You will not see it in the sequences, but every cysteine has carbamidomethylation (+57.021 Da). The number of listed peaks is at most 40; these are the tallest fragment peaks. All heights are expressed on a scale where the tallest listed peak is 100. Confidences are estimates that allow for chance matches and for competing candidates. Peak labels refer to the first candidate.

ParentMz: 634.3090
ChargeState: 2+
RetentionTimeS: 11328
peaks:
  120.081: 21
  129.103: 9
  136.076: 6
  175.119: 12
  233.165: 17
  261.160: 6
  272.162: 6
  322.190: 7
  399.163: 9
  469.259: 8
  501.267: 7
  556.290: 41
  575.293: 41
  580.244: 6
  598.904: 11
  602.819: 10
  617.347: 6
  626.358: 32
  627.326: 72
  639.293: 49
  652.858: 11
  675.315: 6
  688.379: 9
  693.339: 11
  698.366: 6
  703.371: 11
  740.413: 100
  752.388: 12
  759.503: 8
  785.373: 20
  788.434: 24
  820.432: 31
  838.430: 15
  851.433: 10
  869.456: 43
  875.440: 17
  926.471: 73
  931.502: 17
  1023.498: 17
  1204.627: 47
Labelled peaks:
- y1, 175.119
- y2, 322.190
- y3, 469.259
- y4, 556.290
- y5, 627.326
- y6, 740.413
- y7, 869.456
- y8, 926.471
- b4, 399.163
- y7-H2O, 851.433
- y9-NH3, 1023.498
- int. LAS, 272.162
- F immonium, 120.081
Peptide call: [Acetyl]-ANNGELASFFR
How sure: very high, 99%
PTMs: acetylation on the N-terminus; Calculated monoisotopic mass: 1266.5993 Da; From protein: Maf family protein (BN1205_090850, B9PNA8); Position in protein: 2-12; Taxon: Toxoplasma gondii; Measured neutral mass: 1266.603 Da

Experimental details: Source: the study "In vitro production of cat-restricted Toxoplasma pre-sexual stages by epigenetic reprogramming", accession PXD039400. Organisms in this study: Homo sapiens and Toxoplasma gondii RH. Sample conditions: strain: RH AP2XII-1 mAID / AP2XI-2 mAID; material: infected human foreskin fibroblast cells; genotype: AP2XII-1 and AP2XI-2 conditional double knockdown (auxin-inducible degron); treatment: indole-3-acetic acid (AP2 depletion); time: 48 h; medium: DMEM with 10% fetal bovine serum. Digestion: trypsin. The experiment used Q Exactive HF as its mass spectrometer.